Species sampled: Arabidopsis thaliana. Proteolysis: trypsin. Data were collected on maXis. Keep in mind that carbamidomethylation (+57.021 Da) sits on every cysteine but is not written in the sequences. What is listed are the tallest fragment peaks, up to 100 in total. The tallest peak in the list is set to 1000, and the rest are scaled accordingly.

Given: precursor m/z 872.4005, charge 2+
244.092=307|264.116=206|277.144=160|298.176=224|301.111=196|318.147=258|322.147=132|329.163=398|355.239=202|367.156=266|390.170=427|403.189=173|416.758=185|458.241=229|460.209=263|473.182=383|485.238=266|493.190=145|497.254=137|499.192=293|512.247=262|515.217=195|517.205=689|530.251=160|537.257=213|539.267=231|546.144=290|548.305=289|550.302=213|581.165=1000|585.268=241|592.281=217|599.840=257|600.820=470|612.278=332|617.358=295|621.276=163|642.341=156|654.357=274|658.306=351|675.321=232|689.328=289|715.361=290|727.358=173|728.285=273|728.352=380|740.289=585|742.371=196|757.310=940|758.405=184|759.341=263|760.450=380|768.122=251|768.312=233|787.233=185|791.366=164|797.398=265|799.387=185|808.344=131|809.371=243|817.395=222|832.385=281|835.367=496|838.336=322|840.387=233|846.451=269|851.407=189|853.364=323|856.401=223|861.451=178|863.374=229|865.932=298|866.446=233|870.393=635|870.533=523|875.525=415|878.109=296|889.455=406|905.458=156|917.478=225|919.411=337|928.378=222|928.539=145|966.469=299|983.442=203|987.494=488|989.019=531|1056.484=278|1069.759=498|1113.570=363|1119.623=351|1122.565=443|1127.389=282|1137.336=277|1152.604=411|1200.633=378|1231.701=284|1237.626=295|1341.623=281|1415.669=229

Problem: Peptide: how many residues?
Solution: The peptide is 17 residues long.

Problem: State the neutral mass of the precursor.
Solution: Result 1742.786 Da; calc: (m/z − 1.00728) × 2.

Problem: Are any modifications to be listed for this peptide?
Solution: Negative.

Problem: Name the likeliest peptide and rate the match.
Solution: DAGGDNNLIGQFGVGFY (confidence 0.99)

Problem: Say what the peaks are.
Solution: y4 (485.24), y6 (689.33), y7 (817.40), y9 (987.49), b3 (244.09), b4 (301.11), b8 (757.31), b9 (870.39), b8-NH3 (740.29), b9-NH3 (853.36)

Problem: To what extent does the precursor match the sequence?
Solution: theoretical_mz=872.4023; error=-2.0 ppm.